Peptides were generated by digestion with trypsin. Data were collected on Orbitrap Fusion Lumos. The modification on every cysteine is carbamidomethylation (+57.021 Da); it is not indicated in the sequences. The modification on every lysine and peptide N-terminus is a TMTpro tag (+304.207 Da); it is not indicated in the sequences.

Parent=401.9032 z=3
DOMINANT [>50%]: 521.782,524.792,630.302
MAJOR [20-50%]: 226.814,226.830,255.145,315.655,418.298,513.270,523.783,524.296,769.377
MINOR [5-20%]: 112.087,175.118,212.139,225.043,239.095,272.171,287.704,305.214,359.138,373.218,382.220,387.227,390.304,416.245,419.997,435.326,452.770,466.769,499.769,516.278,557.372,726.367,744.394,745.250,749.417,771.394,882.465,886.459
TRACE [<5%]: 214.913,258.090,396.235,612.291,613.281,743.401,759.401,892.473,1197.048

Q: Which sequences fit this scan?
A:
1. LRPCTPR: very high, 99%

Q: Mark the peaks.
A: {"y5": 630.302, "y2-NH3": 255.145, "y5²⁺": 315.655, "y6-NH3": 769.377, "b1": 418.298, "intact tag": 305.214, "y1": 175.118, "b2-NH3": 557.372, "y2": 272.171, "b5²⁺": 466.769, "y3": 373.218, "b2²⁺": 287.704, "Imm-R-NH3": 112.087, "b4²⁺": 416.245, "a1": 390.304, "int(PCT)": 359.138, "y5-NH3": 613.281, "y5-H2O": 612.291}

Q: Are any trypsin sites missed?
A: No site was missed.

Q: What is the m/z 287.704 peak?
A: For m/z 287.704, the assignment is b2²⁺: the first 2 residues (LR), charge 2+.

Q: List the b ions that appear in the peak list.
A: b1, b2, b4 and b5.